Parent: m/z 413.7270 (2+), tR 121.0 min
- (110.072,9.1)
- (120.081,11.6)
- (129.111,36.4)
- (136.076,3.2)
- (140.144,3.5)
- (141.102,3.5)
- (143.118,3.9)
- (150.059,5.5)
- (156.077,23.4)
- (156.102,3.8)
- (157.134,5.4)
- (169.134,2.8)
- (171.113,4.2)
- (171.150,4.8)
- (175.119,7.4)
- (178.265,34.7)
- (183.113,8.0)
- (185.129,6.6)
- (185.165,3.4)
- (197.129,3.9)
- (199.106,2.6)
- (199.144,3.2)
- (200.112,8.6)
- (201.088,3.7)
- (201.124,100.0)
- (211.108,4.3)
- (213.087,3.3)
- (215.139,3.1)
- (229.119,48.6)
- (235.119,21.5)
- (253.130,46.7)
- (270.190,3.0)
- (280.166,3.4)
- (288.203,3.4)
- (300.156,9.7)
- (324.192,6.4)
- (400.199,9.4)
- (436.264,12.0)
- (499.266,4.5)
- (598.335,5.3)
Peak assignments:
m/z 201.124: a2+
m/z 229.119: b2+
m/z 253.130: y2+
m/z 156.077: y1+
m/z 235.119: y2-H2O+
m/z 120.081: immonium F
m/z 400.199: y3+
m/z 110.072: immonium H
m/z 598.335: y5+
m/z 171.150: internal VV-CO
m/z 499.266: y4+
m/z 211.108: b2-H2O+
m/z 199.144: internal VV
Suggested sequence: DIVVFPH - 0.98
Calculated mass: 825.4385 Da
Precursor error: +1.2 ppm
Matched intensity: 60%
Bond coverage: 5 of 6
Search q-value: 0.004
Protein: Lon protease (lon, Q2K9U5)
Measured neutral mass: 825.439 Da
Peptide ends: one end was not made by the enzyme

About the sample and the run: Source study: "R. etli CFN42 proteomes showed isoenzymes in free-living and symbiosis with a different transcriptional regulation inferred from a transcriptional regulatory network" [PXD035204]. The sample comes from Rhizobium etli CFN 42. Peptides were produced with trypsin as the protease. Instrument used: LTQ. Fragmentation used: HCD.